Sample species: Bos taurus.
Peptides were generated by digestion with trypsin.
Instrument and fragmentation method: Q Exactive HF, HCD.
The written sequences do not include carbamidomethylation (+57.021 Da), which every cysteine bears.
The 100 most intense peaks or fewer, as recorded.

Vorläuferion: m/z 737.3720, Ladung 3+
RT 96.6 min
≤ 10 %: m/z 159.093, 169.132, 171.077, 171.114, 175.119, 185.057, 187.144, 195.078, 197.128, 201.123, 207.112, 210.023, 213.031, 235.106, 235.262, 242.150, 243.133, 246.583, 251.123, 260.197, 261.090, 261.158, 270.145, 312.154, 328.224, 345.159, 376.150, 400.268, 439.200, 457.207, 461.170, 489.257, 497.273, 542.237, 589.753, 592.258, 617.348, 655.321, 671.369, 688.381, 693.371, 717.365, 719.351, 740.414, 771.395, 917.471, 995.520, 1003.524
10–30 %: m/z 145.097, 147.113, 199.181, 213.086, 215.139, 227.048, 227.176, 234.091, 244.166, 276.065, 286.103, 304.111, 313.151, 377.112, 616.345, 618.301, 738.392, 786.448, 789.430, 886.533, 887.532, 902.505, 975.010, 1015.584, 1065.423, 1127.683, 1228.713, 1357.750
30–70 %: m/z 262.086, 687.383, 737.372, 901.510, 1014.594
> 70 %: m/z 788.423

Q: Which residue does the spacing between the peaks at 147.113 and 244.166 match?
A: Observed difference: 97.053. Matching residue: proline (P). Residue mass: 97.053.

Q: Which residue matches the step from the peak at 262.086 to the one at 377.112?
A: Spacing 115.026 -> aspartate (D), residue mass 115.027.

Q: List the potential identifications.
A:
#1 TCDFDTLETLLLTASERPK (0.99)

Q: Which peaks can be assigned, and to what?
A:
y7	788.423
y8	901.510
prec+++	737.372
y9	1014.594
b2	262.086
y6	687.383
y5	616.345
b3	377.112
y7 M+1	789.430
y8 M+1	902.505
a2	234.091
y11	1228.713
int. LL-CO	199.181
y17++	975.010
y10	1127.683
b9-H2O	1065.423
int. LL	227.176
int. CD	276.065
int. TL	215.139
y2	244.166
y1	147.113
y14++	786.448
y12	1357.750
int. TL-CO	187.144
int. TL-H2O	197.128
y6 M+1	688.381
int. LE	243.133
y3	400.268
y5 M+1	617.348
int. TLL	328.224
y7-NH3	771.395

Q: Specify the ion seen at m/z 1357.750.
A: m/z 1357.750: y12, the last 12 residues (ETLLLTASERPK), charge 1+.

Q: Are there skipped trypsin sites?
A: Missed cleavages: none.

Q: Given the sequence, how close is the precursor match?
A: The calculated value is m/z 737.3718, and the resulting error is +0.2 ppm.

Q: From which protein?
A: UDP-glucose ceramide glucosyltransferase-like 1 (UGGT1, A0AAA9TE87), residues 158 to 176.